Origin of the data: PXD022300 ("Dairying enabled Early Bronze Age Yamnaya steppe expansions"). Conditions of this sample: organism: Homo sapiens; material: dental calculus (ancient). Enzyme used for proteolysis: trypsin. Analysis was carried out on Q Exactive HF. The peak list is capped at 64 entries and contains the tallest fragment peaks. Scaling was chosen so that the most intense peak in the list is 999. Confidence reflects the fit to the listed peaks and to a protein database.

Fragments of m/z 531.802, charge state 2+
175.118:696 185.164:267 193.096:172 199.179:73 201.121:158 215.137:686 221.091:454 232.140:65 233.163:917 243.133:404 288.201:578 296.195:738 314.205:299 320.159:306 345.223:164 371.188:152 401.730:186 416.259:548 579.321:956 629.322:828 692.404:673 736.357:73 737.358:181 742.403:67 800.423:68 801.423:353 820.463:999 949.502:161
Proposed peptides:
- IEQLYALGR	very high, 99%
PTMs: none
Formula: C48H79N13O14
Monoisotopic mass: 1061.5869 Da
Measured neutral mass: 1061.589 Da
Identified fragments: 175.118 y1; 232.140 y2; 345.223 y3; 416.259 y4; 579.321 y5; 692.404 y6; 820.463 y7; 949.502 y8; 243.133 b2; 371.188 b3; 629.322 b5-H2O; 215.137 a2